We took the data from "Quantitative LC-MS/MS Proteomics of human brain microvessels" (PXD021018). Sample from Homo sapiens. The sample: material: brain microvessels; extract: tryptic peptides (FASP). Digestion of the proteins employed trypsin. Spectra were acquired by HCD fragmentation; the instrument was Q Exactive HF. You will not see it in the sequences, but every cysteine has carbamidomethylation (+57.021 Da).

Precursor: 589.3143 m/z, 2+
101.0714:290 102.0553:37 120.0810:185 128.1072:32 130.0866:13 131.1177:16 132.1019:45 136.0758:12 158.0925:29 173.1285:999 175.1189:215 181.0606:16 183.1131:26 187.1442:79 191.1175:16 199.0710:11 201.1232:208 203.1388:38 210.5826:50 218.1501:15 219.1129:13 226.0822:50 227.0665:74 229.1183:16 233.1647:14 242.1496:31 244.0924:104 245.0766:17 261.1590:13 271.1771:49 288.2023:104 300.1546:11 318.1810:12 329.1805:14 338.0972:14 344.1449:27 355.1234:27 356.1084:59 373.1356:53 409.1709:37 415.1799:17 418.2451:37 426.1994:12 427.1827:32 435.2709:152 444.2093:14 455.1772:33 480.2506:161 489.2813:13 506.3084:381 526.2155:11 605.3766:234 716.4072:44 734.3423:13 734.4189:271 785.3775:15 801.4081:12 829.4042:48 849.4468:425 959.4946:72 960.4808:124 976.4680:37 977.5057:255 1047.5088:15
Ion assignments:
m/z 101.07: Imm-Q
m/z 102.06: Imm-E
m/z 120.08: Imm-F
m/z 158.09: y1-NH3
m/z 173.13: a2
m/z 175.12: y1
m/z 183.11: b2-H2O
m/z 191.12: internal-AF-CO
m/z 201.12: b2
m/z 219.11: internal-AF
m/z 227.07: internal-DE-H2O
m/z 229.12: internal-EV
m/z 233.16: internal-FL-CO
m/z 242.15: internal-LQ
m/z 244.09: internal-QD
m/z 245.08: internal-DE
m/z 261.16: internal-FL
m/z 271.18: y2-NH3
m/z 288.20: y2
m/z 300.15: internal-EVA
m/z 318.18: internal-VAF
m/z 329.18: b3
m/z 344.14: internal-DEV
m/z 355.12: internal-QDE-H2O
m/z 373.14: internal-QDE
m/z 415.18: internal-DEVA
m/z 418.25: y3-NH3
m/z 426.20: b4-H2O
m/z 427.18: b4-NH3
m/z 435.27: y3
m/z 444.21: b4
m/z 480.25: y8-H2O 2+
m/z 489.28: y4-NH3
m/z 506.31: y4
m/z 605.38: y5
m/z 716.41: y6-H2O
m/z 734.42: y6
m/z 849.45: y7
m/z 959.49: y8-H2O
m/z 960.48: y8-NH3
m/z 977.51: y8
Suggested sequence: SLQDEVAFLR (prob. 99%)
Modified residues: none; Theoretical neutral mass: 1176.6139 Da; Explained intensity: 88%; Specificity: one end was not made by the enzyme; Order taken from the database: S1-L2